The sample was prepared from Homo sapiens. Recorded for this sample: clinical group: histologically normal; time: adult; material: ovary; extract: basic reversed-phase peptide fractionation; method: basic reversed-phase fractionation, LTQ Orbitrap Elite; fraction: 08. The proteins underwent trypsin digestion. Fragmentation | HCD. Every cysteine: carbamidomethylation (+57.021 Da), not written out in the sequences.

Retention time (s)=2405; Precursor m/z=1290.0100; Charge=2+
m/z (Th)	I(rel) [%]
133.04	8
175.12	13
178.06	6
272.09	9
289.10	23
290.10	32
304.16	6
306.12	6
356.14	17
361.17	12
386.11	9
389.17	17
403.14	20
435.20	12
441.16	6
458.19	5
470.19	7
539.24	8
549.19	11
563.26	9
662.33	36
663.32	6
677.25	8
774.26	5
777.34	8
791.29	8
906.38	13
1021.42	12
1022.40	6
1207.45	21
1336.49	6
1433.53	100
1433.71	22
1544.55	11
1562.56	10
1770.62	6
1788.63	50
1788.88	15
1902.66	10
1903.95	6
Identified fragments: 133.04 -> immonium C(cam); 175.12 -> y1; 272.09 -> b3-H2O; 290.10 -> b3; 304.16 -> y2; 356.14 -> internal PEE; 361.17 -> a4; 389.17 -> b4; 403.14 -> internal CQN; 435.20 -> y3; 470.19 -> internal NPEE; 549.19 -> b5; 563.26 -> y4; 662.33 -> y5; 677.25 -> b6; 774.26 -> b7-NH3; 777.34 -> y6; 791.29 -> b7; 906.38 -> y7; 1021.42 -> y8
Sequences that fit:
* SSDVCQNPEEPEGEDEDVQMER [0.99]
PTMs: only the fixed ones
Measured neutral mass: 2578.005 Da
Residues whose order the peaks leave open: S1-D3, P8-E14